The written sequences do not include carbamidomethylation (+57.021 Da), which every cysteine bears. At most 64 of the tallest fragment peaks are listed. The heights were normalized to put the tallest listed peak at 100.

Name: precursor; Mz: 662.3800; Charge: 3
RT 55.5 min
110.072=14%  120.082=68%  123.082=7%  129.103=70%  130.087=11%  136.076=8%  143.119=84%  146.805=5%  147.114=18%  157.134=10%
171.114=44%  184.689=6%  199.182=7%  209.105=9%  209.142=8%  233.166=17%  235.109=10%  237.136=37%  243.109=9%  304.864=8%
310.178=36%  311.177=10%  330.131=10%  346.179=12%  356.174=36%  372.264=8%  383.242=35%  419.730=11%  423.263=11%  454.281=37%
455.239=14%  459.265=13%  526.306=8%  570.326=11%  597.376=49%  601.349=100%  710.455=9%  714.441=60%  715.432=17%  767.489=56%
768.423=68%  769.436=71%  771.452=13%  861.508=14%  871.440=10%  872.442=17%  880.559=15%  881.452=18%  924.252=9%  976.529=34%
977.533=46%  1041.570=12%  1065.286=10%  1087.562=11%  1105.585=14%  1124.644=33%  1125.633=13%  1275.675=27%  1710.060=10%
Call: KLLGGQIGLEDFIFAHVK
Confidence: 90%
Calculated mass: 1984.1146 Da
Precursor mass error: +1.8 ppm
Matched intensity: 63%
Backbone bonds with an ion: 11 of 17
Protein: PDZ domain-containing protein GIPC1 (GIPC1, O14908)
Protein positions: 111-128
Order taken from the database: K1-Q6, H16-V17
Marked peaks: H immonium at 110.072; F immonium at 120.082; y(1)-H2O at 129.103; y(1)-NH3 at 130.087; internal LG-CO at 143.119; y(1) at 147.114; internal LG at 171.114; internal AH at 209.105; internal HV-CO at 209.142; internal HV at 237.136; internal GGQ at 243.109; internal FAH at 356.174; y(3) at 383.242; y(4) at 454.281; b(6) at 597.376; y(5) at 601.349; b(7) at 710.455; y(6) at 714.441; b(8) at 767.489; y(7) at 861.508; b(9) at 880.559; y(8) at 976.529; y(9)-H2O at 1087.562; y(9) at 1105.585; b(11) at 1124.644; y(11) at 1275.675

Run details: Material from Homo sapiens was analysed. MS/MS fragmentation: HCD.